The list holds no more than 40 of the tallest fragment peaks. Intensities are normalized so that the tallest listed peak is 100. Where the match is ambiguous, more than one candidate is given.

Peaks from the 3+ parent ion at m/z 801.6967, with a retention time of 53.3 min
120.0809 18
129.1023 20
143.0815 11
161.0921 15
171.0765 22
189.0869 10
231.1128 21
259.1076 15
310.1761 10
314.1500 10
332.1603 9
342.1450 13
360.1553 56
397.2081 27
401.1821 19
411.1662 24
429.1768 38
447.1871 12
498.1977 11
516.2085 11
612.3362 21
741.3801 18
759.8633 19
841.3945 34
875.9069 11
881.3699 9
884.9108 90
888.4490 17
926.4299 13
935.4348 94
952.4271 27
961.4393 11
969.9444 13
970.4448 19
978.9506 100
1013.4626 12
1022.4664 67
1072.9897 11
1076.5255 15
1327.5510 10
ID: [Gln->pyro-Glu]-QFTSSTSYNRGDSTFESKSYK
ID confidence: very high, 99%
Close rivals: -
Molecular formula: C104H151N27O39
Calculated mass: 2402.0662 Da
Precursor error: +0.8 ppm
Intensity explained: 88%
Cleavages seen: 13 of 20
Neutral mass: 2402.068 Da
Order not shown by the fragments: Q1-F2, N9-D12, S13-T14, S17-K18, Y20-K21
Annotated peaks:
mz,ion
310.1761,y2
397.2081,y3
612.3362,y5
741.3801,y6
888.4490,y7
1076.5255,y9
759.8633,y13^2
841.3945,y14^2
884.9108,y15^2
935.4348,y16^2
978.9506,y17^2
1022.4664,y18^2
1072.9897,y19^2
259.1076,b2
360.1553,b3
447.1871,b4
1327.5510,b12
129.1023,y1-18
875.9069,y15-18^2
926.4299,y16-18^2
969.9444,y17-18^2
970.4448,y17-17^2
1013.4626,y18-18^2
342.1450,b3-18
429.1768,b4-18
516.2085,b5-18
231.1128,a2
332.1603,a3
161.0921,internal TS-28
171.0765,internal TS-18
189.0869,internal TS
120.0809,F immonium

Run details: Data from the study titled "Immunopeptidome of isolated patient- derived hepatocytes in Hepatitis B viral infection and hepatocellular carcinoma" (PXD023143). Source organism: Homo sapiens. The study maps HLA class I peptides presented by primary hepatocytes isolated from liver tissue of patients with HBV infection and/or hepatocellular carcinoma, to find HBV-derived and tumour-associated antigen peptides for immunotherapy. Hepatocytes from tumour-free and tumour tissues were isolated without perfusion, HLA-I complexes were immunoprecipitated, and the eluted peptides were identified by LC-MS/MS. Conditions of this sample: extract: HLA-I bound peptides (immunoprecipitation). Note that the peptides were measured with no protease digestion. Which instrument and fragmentation? Orbitrap Fusion Lumos and HCD.